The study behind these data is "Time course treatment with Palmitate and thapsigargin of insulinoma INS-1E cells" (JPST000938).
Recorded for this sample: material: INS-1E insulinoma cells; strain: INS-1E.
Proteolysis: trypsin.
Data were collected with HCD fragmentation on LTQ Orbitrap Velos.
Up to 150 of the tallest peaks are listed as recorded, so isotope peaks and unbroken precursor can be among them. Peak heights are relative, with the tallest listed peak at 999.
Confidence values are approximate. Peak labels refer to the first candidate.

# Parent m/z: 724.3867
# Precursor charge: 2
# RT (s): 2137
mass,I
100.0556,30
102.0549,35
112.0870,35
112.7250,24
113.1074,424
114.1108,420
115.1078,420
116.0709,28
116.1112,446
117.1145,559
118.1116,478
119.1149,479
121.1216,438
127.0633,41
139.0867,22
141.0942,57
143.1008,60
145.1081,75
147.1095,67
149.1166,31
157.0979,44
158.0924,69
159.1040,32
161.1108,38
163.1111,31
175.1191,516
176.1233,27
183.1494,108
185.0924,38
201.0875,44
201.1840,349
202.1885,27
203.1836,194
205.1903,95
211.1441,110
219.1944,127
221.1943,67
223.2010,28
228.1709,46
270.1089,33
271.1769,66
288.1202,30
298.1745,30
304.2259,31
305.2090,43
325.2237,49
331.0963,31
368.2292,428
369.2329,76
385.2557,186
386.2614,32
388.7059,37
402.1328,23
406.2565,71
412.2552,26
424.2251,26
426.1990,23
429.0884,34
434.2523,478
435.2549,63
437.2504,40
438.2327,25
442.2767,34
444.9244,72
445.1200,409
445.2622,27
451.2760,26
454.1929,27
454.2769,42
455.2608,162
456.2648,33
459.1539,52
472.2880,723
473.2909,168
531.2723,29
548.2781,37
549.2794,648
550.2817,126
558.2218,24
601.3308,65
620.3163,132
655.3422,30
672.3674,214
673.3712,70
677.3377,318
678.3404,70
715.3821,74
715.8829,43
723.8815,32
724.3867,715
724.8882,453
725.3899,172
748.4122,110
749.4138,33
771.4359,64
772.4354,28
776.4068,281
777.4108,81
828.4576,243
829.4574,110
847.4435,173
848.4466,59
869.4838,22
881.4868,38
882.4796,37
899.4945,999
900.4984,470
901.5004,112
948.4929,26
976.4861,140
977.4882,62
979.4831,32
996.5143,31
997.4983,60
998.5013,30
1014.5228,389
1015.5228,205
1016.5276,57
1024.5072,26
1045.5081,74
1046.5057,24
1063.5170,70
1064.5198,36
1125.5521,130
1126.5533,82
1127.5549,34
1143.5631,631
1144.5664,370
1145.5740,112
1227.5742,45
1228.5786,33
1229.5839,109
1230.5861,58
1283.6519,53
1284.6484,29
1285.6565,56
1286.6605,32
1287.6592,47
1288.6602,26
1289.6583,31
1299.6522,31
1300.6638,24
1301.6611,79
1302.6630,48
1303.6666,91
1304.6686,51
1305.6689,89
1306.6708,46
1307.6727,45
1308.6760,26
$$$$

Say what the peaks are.
- y9, 899.4945
- y4, 472.2880
- precursor^2+, 724.3867
- b2, 549.2794
- tag reporter, 117.1145
- y1, 175.1191
- tag reporter, 119.1149
- tag reporter, 118.1116
- b1, 434.2523
- y9 isotope, 900.4984
- precursor^2+ isotope, 724.8882
- tag reporter, 116.1112
- tag reporter, 121.1216
- y3-NH3, 368.2292
- tag reporter, 113.1074
- tag reporter, 114.1108
- tag reporter, 115.1078
- y10, 1014.5228
- b4, 677.3377
- b5, 776.4068
- y8, 828.4576
- y6, 672.3674
- y10 isotope, 1015.5228
- y3, 385.2557
- b6, 847.4435
- precursor^2+ 2nd isotope, 725.3899
- y4 isotope, 473.2909
- y4-NH3, 455.2608
- b7, 976.4861
- b3, 620.3163
- b2 isotope, 550.2817
- y9 2nd isotope, 901.5004
- int. PL, 211.1441
- a5, 748.4122
- y8 isotope, 829.4574
- int. PL-CO, 183.1494
- b5 isotope, 777.4108
- y3-NH3 isotope, 369.2329
- precursor-H2O^2+, 715.3821
- b8-H2O, 1045.5081
- a1, 406.2565
- b8, 1063.5170
- y6 isotope, 673.3712
- b4 isotope, 678.3404
- y1-NH3, 158.0924
- y2-NH3, 271.1769
- y5, 601.3308
- y7, 771.4359
- b1 isotope, 435.2549
- b7 isotope, 977.4882
- y10-NH3, 997.4983
- b6 isotope, 848.4466
- y10 2nd isotope, 1016.5276
- int. GV, 157.0979
- int. AE, 201.0875
- whole tag, 305.2090
- precursor-H2O^2+ isotope, 715.8829
- y4-H2O, 454.2769
- y9-H2O, 881.4868
- int. SP, 185.0924
- y9-H2O isotope, 882.4796
- b8 isotope, 1064.5198
- imm(R-NH3), 112.0870
- imm(E), 102.0549
- a5 isotope, 749.4138
- int. AES-H2O, 270.1089
- y4-NH3 isotope, 456.2648
- y3 isotope, 386.2614
- y10-H2O, 996.5143
- int. SPL, 298.1745
- int. AES, 288.1202
- y10-NH3 isotope, 998.5013
- y6-NH3, 655.3422
- b2-H2O, 531.2723
- y7 isotope, 772.4354
- y1 isotope, 176.1233
- a7, 948.4929
- b8-H2O isotope, 1046.5057

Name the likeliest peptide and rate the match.
(itraq8)-EDAGVAESPLR (99%)

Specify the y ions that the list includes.
y1, y3, y4, y5, y6, y7, y8, y9 and y10.

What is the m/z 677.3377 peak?
The annotation at m/z 677.3377 is b4, which stands for the first 4 residues (EDAG), charge 1+.

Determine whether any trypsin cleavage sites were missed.
No site was missed.

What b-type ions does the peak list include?
b1, b2, b3, b4, b5, b6, b7 and b8.